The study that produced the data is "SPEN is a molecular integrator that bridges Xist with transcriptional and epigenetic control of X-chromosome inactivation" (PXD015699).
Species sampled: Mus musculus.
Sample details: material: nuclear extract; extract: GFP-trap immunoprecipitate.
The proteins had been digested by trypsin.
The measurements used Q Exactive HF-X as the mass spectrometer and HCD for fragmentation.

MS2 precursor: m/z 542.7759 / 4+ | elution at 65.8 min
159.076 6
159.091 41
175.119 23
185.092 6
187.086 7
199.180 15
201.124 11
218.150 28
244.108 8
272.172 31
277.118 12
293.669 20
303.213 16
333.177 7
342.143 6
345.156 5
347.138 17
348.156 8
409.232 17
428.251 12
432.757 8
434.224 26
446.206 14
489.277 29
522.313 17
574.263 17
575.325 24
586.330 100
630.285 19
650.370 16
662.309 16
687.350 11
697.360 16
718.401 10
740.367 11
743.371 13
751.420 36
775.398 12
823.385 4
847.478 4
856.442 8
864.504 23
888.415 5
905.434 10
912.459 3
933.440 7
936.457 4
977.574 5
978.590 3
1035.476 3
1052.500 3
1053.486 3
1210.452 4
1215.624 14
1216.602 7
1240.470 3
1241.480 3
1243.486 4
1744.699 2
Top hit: TGWLINMHPTEILDEDKR (prob. 90%)
Calculated mass: 2167.0732 Da
Mass error: +0.6 ppm
Explained intensity: 18%
Backbone bonds with an ion: 7 of 17
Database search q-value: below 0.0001
Observed mass: 2167.074 Da
Order taken from the database: T1-G2, L4-H8, P9-I12, D14-D16
Assigned peaks:
y1	175.119
y2	303.213
y5	662.309
y6	775.398
y10	1215.624
y15(2+)	912.459
b2	159.076
b3	345.156
b16(2+)	933.440
immonium W	159.091